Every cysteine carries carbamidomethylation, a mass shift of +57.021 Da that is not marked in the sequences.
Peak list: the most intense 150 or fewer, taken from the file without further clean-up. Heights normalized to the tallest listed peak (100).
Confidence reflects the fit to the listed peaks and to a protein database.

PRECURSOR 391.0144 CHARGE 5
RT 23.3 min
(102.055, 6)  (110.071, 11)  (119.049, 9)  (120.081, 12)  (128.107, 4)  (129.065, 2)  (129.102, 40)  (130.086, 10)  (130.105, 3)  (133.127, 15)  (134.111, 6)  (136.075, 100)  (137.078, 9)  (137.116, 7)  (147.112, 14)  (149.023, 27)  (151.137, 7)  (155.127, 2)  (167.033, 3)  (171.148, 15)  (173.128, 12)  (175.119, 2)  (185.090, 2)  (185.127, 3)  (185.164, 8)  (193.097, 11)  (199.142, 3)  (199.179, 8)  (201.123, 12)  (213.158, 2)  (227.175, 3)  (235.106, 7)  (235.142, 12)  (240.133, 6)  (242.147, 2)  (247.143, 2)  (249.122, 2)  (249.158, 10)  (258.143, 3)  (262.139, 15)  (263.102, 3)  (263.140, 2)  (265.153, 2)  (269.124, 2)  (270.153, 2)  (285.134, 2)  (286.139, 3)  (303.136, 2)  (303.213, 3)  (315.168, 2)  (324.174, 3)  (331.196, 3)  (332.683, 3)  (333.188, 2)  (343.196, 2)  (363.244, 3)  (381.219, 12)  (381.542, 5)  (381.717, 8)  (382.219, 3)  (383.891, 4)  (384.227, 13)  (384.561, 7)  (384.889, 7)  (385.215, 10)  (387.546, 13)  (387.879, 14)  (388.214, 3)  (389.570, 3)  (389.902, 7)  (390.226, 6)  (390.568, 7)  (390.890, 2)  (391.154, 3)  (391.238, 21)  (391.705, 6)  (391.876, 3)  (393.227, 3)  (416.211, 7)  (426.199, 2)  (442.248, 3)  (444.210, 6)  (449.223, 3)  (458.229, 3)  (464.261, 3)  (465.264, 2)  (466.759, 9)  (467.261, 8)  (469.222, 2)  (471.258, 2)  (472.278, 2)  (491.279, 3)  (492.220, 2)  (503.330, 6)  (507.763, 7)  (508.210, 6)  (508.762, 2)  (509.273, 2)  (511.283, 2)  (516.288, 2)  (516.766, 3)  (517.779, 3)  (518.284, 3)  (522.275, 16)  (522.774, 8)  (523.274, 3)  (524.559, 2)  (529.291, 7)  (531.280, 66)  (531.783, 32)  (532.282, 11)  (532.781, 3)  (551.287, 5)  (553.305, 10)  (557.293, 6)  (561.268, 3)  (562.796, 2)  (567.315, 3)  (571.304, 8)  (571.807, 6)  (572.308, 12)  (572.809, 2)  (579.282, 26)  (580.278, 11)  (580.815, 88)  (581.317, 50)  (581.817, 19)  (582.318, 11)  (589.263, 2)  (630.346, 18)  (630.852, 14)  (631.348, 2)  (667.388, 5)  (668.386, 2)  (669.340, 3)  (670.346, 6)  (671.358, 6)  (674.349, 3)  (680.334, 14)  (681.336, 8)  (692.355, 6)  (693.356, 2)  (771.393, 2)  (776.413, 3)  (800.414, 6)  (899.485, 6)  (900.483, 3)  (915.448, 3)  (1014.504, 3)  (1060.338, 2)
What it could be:
1) LKETGYVVERPSTTKDK, almost certain
Modifications: none | Calculated mass: 1950.0422 Da | Backbone bonds with an ion: 10 of 16 | Taxon: Homo sapiens | Measured neutral mass: 1950.036 Da | Residues whose order the peaks leave open: L1-T4, P11-T13, T14-K15
Labelled peaks:
ion	m/z
immonium E	102.06
y1-18	129.10
y1-17	130.09
y1-18 iso1	130.11
immonium Y	136.08
immonium Y iso1	137.08
y1	147.11
int. VV-28	171.15
int. PS	185.09
int. VV	199.14
int. YV-28	235.14
int. KE-18	240.13
int. KE	258.14
y2	262.14
int. YV	263.14
b5^2	265.15
int. PST	286.14
int. TTK	331.20
int. VER	385.22
y10^3	387.55
y10^3 iso1	387.88
y10^3 iso2	388.21
int. KETG	416.21
y8^2	466.76
y8^2 iso1	467.26
b4	472.28
y4	491.28
b5-18	511.28
y9-18^2	522.28
y9-18^2 iso1	522.77
y9-18^2 iso2	523.27
b5	529.29
y9^2	531.28
y9^2 iso1	531.78
y9^2 iso2	532.28
y9^2 iso3	532.78
y10-17^2	572.31
y10-17^2 iso1	572.81
y10^2	580.82
y10^2 iso1	581.32
y10^2 iso2	581.82
y10^2 iso3	582.32
y11^2	630.35
y11^2 iso1	630.85
y11^2 iso2	631.35
b12-18^2	671.36
b6-18	674.35
b6	692.36
b6 iso1	693.36
y7	776.41

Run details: Organism(s): Homo sapiens. Sample details: extract: whole proteome; method: triplex SILAC (light/medium/heavy), basic reversed-phase fractionation, Q Exactive; silac mix: light lenalidomide 1 uM, medium lenalidomide 10 uM, heavy DMSO; fraction: 19. Proteins were cut into peptides with trypsin. The method of fragmentation was HCD.